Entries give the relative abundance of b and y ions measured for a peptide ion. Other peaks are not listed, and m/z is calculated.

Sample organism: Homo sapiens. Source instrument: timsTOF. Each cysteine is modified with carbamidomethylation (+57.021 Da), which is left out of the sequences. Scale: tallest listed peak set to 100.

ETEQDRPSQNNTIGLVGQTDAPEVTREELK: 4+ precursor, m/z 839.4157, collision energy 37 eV
550.801	58	y9++
586.320	50	y10++
650.282	67	b11++
700.805	44	b12++
758.386	100	y13++
786.897	65	y14++
836.431	31	y15++
892.973	71	y16++
921.484	88	y17++
943.412	42	b8
978.026	94	y18++
1028.550	34	y19++
1092.512	41	b20++
1100.595	43	y9
1171.632	14	y10

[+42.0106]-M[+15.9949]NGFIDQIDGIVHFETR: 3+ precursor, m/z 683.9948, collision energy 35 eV
345.172	61	y5++
394.706	65	y6++
405.209	64	y3
479.759	91	y8++
552.278	72	y4
593.814	100	y10++
657.844	96	y11++
689.337	53	y5
715.357	16	y12++
771.899	82	y13++
788.405	64	y6
873.944	57	y15++
938.433	54	b16++
958.510	38	y8
1073.537	28	y9
1186.621	16	y10

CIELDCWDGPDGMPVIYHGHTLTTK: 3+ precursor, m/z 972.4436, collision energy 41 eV
403.165	100	b3
516.249	76	b4
563.340	55	y5
585.817	100	y10++
683.878	70	y12++
700.399	83	y6
757.420	36	y7
777.909	71	y14++
912.459	51	y17++
969.973	93	y18++
977.386	71	b7
1057.542	11	y9
1063.012	71	y19++
1092.412	72	b8
1108.466	67	b19++
1143.028	98	y20++
1170.627	11	y10
1321.604	88	y23++

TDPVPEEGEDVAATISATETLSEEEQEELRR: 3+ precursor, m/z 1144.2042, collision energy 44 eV
314.135	13	b3
413.203	100	b4
510.256	37	b5
639.298	58	b6
759.873	37	y12++
954.405	25	b9
1239.538	5	b12
1509.705	31	y27++

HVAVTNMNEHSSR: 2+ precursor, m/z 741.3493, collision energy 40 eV
237.135	57	b2
308.172	61	b3
407.240	59	b4
486.242	39	y4
508.288	6	b5
615.284	60	y5
622.331	20	b6
729.327	82	y6
753.371	67	b7
860.368	8	y7
867.414	27	b8
974.411	40	y8
996.457	15	b9
1075.458	100	y9
1174.527	38	y10
1245.564	46	y11
1344.632	28	y12

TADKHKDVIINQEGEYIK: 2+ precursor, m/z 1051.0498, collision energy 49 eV
423.260	52	y3
609.324	100	y5
681.368	17	b6
796.395	42	b7
980.468	60	y8
1420.732	84	y12